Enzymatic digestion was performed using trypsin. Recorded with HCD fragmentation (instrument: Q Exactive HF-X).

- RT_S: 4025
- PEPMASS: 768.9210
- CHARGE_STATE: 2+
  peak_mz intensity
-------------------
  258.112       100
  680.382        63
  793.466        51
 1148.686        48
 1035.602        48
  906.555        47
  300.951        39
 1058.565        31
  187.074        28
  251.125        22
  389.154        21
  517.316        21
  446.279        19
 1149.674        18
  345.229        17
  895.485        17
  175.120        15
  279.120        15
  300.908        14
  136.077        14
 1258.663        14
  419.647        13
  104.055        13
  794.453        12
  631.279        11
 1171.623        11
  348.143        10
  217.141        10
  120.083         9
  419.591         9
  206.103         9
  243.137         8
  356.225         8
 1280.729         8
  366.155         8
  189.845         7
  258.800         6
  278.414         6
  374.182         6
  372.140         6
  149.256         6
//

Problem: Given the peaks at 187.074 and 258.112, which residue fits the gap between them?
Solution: The interval measures 71.038 and matches alanine (A), residue mass 71.037.

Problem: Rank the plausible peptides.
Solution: DAAMLELLYATGLR, 0.99

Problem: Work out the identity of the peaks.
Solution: 258.112 -> b3 | 680.382 -> y6 | 793.466 -> y7 | 1148.686 -> y10 | 1035.602 -> y9 | 906.555 -> y8 | 187.074 -> b2 | 389.154 -> b4 | 517.316 -> y5 | 446.279 -> y4 | 345.229 -> y3 | 175.120 -> y1 | 136.077 -> Y immonium | 104.055 -> M immonium | 631.279 -> b6 | 243.137 -> internal LE | 356.225 -> internal LEL | 374.182 -> internal MLE

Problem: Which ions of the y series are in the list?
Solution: y1, y3, y4, y5, y6, y7, y8, y9 and y10.